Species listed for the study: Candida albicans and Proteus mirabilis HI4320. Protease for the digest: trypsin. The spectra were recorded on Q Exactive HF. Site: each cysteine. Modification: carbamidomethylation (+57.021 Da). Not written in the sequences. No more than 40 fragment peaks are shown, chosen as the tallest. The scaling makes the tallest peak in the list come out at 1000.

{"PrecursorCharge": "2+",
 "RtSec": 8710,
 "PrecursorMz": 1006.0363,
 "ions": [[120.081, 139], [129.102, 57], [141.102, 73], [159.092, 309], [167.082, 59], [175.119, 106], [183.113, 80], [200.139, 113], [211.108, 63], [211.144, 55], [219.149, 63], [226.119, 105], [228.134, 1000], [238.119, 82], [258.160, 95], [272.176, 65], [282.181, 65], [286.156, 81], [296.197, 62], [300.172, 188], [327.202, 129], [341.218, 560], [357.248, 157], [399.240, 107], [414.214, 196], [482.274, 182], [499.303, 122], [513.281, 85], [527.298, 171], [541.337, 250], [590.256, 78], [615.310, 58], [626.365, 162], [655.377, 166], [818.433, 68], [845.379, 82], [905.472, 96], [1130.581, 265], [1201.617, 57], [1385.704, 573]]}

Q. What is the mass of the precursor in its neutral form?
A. Taking the proton mass 1.00728 off the m/z and then multiplying by 2 gives 2010.058 Da.

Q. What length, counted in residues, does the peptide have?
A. The peptide is 18 residues long.

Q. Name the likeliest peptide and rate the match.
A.
1. LNLWVPSAPQSYNPSPLK: 0.99

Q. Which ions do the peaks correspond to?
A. y1-H2O (129.10), imm W (159.09), a2 (200.14), b2-NH3 (211.11), internal PL (211.14), internal PQ (226.12), b2 (228.13), internal WV-CO (258.16), internal LW-CO (272.18), internal WV (286.16), internal LW (300.17), b3 (341.22), y3 (357.25), internal LWV (399.24), internal NLW (414.21), a4 (499.30), internal NLWV (513.28), b4 (527.30), y5 (541.34), internal PQSYN (590.26), b5 (626.37), y6 (655.38), y7 (818.43), y8 (905.47), y10 (1130.58), y11 (1201.62), y13 (1385.70)